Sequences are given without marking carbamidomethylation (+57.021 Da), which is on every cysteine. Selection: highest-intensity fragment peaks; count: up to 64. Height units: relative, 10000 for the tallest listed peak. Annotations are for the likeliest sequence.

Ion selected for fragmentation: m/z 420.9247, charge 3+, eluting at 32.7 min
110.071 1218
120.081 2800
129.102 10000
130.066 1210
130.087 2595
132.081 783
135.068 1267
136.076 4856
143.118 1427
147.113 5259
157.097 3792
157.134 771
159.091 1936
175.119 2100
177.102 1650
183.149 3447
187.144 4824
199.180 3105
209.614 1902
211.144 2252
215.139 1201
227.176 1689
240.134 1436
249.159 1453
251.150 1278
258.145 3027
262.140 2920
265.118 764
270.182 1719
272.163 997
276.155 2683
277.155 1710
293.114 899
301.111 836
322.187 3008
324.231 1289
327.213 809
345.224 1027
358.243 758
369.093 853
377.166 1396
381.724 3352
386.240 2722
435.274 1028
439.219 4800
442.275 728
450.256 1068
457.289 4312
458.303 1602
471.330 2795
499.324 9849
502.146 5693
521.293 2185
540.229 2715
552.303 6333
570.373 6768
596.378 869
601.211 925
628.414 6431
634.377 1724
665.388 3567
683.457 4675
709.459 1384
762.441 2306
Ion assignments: {"y1-H2O": 129.102, "b5": 499.324, "y4": 552.303, "y1": 147.113, "imm. Y": 136.076, "y3": 439.219, "y5": 665.388, "y6++": 381.724, "y2-H2O": 258.145, "a5": 471.330, "b4": 386.240, "y2": 276.155, "y1-NH3": 130.087, "y6": 762.441, "b2-NH3": 211.144, "b7": 709.459, "b6": 596.378, "a4": 358.243}
Leading candidate: KVTGLPLLYEK
Reliability: 99%
Modifications: none; Molecular formula: C60H101N13O16; Monoisotopic mass: 1259.7489 Da; Precursor error: +2.7 ppm; Matched intensity: 42%; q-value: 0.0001; Organism: Toxoplasma gondii; Precursor neutral mass: 1259.752 Da; Order not shown by the fragments: K1-G4

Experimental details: The specimen is from Toxoplasma gondii GT1. Conditions of this sample: material: tachyzoites. Protease used: trypsin. Acquisition instrument: Q Exactive.